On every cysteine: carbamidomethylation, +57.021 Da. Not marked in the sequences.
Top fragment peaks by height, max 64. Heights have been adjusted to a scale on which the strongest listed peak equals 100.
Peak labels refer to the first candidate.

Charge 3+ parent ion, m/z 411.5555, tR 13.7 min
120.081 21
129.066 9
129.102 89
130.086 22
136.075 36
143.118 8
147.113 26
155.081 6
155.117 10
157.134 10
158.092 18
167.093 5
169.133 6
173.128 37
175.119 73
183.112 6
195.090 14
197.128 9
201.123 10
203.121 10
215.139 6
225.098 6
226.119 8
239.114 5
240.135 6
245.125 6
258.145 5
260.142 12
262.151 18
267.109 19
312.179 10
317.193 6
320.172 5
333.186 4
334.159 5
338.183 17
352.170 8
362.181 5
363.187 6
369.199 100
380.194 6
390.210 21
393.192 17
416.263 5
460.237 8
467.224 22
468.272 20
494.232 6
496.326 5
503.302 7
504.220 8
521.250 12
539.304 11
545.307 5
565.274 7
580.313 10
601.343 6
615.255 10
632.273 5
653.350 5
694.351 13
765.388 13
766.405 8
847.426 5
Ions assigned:
m/z 175.119: y1 +R
m/z 312.179: y2 +H
m/z 369.199: y3 +G
m/z 468.272: y4 +V
m/z 539.304: y5 +A
m/z 653.350: y6 +N
m/z 201.123: b2 +SL
m/z 338.183: b3 +H
m/z 467.224: b4 +E
m/z 580.313: b5 +I
m/z 694.351: b6 +N
m/z 765.388: b7 +A
m/z 158.092: y1-NH3
m/z 352.170: y3-NH3
m/z 183.112: b2-H2O
m/z 320.172: b3-H2O
m/z 847.426: b8-NH3
m/z 173.128: a2
m/z 167.093: int. GH-CO
m/z 195.090: int. GH
m/z 239.114: int. HE-CO
m/z 267.109: int. HE
m/z 362.181: int. LHE-H2O
m/z 380.194: int. LHE
m/z 494.232: int. HEIN
Putative IDs: {"SLHEINAVGHR": "99%"}
PTMs: none; Chemical formula: C52H85N19O16; Error: +2.0 ppm; Explained intensity: 48%; Cleavages seen: 9 of 10; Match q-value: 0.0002; Neutral mass: 1231.645 Da

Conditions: Proteins were digested with trypsin. Which instrument and fragmentation? Q Exactive HF and HCD.